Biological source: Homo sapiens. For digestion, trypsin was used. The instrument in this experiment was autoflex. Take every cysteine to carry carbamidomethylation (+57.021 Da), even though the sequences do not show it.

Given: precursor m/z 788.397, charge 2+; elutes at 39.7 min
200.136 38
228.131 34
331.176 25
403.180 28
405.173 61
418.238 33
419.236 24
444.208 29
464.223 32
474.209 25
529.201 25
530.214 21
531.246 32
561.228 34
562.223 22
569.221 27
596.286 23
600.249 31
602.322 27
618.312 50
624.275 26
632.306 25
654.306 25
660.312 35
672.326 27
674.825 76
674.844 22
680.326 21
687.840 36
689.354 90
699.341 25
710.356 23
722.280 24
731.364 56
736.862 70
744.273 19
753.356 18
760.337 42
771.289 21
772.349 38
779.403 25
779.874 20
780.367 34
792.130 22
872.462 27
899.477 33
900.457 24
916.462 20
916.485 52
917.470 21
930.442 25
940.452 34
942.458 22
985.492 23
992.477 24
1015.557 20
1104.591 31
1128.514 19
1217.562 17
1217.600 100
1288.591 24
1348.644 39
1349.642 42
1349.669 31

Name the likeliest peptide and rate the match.
1. NIMDSVNLAAEDKR: 0.99

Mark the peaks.
1217.600 y11
689.354 y6
674.825 y12(2+)
731.364 y13(2+)
916.485 y8
618.312 y5
1349.642 y12 M+1
1348.644 y12
200.136 a2
660.312 b6
228.131 b2
561.228 b5
940.452 b9-H2O
418.238 y3
444.208 internal AEDK
672.326 y6-NH3
331.176 a3
474.209 b4
632.306 a6
779.874 p-NH3(2+)
1015.557 y9

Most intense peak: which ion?
mz=1217.600; ion=y11; description=the last 11 residues (DSVNLAAEDKR), charge 1+

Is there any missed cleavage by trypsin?
Number missed: 1, directly after K13.

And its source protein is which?
Mitofusin-1 (MFN1, Q8IWA4), residues 353 to 366.